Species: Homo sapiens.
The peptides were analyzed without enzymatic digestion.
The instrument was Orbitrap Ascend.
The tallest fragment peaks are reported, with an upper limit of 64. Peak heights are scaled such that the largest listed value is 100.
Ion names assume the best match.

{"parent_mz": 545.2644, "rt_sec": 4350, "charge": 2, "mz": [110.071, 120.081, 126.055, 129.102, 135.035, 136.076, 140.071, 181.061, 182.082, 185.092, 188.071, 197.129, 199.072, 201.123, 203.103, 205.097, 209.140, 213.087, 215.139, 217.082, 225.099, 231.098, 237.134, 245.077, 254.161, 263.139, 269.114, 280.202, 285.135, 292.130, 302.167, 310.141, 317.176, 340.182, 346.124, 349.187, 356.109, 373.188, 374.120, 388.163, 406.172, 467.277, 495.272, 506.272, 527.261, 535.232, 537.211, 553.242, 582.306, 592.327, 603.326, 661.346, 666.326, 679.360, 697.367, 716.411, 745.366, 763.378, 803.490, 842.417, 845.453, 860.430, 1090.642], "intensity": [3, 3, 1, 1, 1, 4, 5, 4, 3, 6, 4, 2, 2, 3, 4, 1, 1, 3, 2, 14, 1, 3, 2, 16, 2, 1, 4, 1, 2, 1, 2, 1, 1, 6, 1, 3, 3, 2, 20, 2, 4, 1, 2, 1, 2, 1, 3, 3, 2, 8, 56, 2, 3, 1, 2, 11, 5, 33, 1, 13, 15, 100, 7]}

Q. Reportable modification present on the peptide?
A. No reportable modification.

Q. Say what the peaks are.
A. 263.139 -> y2 +PF, 506.272 -> y4 +RS, 603.326 -> y5 +P, 302.167 -> y5^2, 716.411 -> y6 +I, 845.453 -> y7 +E, 245.077 -> b2 +DE, 374.120 -> b3 +E, 356.109 -> b3-H2O, 217.082 -> a2, 346.124 -> a3, 120.081 -> imm. F

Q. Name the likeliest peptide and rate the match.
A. DEEIPRSPF
Confidence: almost certain

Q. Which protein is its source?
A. Filamin-B (FLNB, O75369), residues 1499 to 1507.

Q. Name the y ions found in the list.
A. y2, y4, y5, y6 and y7.

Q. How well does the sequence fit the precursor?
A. Error +0.4 ppm vs. calculated m/z 545.2642.